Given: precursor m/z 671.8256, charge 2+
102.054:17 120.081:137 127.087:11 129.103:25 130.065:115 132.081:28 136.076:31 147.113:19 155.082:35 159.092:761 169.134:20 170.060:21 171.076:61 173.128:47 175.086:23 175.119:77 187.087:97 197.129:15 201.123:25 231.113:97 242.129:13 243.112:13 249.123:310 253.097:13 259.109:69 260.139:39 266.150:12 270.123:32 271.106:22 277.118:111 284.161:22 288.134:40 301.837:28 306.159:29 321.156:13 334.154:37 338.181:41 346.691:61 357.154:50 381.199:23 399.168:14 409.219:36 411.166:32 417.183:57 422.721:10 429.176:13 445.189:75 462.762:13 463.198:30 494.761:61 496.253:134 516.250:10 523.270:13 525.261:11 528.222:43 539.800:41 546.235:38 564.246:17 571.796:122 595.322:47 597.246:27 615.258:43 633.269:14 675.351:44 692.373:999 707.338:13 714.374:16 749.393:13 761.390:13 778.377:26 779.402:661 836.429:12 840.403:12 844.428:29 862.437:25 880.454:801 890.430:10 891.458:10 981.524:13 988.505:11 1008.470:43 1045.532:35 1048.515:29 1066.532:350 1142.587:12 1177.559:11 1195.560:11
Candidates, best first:
* EFWTSPVSAYR	99%
Monoisotopic mass: 1341.6354 Da
Share of listed intensity explained: 77%
Backbone bonds with an ion: 9 of 10
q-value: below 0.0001
Source protein: DUF1749-domain-containing protein (SMACR_12611, A0A8S8ZPE4)
Observed mass: 1341.637 Da
Peak annotations:
  102.05 a1
  120.08 immonium F
  136.08 immonium Y
  159.09 immonium W
  169.13 int PV-CO
  175.12 y1
  197.13 int PV
  249.12 a2
  259.11 b2-H2O
  260.14 int WT-CO
  266.15 int SPV-H2O
  270.12 int WT-H2O
  277.12 b2
  284.16 int SPV
  288.13 int WT
  306.16 int FW-CO
  321.16 y2-NH3
  334.15 int FW
  338.18 y2
  346.69 y6++
  381.20 y7-H2O++
  409.22 y3
  445.19 b3-H2O
  463.20 b3
  496.25 y4
  525.26 y9-NH3++
  546.24 b4-H2O
  564.25 b4
  595.32 y5
  633.27 b5-H2O
  675.35 y6-NH3
  692.37 y6
  761.39 y7-H2O
  779.40 y7
  862.44 y8-H2O
  880.45 y8
  1048.52 y9-H2O
  1066.53 y9

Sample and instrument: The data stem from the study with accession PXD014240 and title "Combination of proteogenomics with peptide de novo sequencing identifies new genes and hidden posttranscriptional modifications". The sample originates from Sordaria macrospora. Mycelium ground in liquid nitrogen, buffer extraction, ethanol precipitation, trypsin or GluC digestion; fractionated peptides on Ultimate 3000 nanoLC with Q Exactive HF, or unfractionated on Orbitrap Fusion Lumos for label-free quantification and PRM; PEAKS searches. Conditions of this sample: strain: R19027 (wild type); genotype: wild type; genome: PRJNA391581; material: mycelium; time: 7 days; medium: BMM liquid medium; method: trypsin digestion, pH 8. Protein digestion was performed with trypsin.